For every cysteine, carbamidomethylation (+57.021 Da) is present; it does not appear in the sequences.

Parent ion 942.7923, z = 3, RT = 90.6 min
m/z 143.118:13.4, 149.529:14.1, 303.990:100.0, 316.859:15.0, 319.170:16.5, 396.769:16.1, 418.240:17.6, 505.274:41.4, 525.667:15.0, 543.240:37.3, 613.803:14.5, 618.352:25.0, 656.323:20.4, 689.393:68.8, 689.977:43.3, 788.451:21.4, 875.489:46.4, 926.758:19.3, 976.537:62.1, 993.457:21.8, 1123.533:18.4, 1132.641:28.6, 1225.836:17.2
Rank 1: ADQEVICYQDSALNSGVTSVALSVSGR
Chance of being right: 90%
Mods: only the fixed ones
Chemical formula: C117H192N34O45S
Matched intensity: 56%
Bond coverage: 11 of 26
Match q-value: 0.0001
Protein's organism: Danio rerio
Fragment assignments:
319.170  y3
418.240  y4
505.274  y5
543.240  b5
618.352  y6
656.323  b6
689.393  y7
788.451  y8
875.489  y9
976.537  y10
1132.641  y12

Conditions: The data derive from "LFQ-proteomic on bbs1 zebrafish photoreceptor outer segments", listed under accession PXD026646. The sample was obtained from Danio rerio. Study of the role of Bbs1/BBSome in zebrafish photoreceptor outer segment protein composition. Outer segments were mechanically isolated and sucrose-gradient enriched from adult (5 month) zygotic bbs1 mutants and wild-type sibling controls (4 pooled samples each) and analysed by label-free quantitative proteomics. Recorded for this sample: material: photoreceptor outer segments (retina); genotype: bbs1 knockout; time: adult, 5 months; extract: sucrose gradient enriched outer segments. Peptides were generated by digestion with trypsin. Precursors were fragmented using HCD; instrument: Q Exactive HF.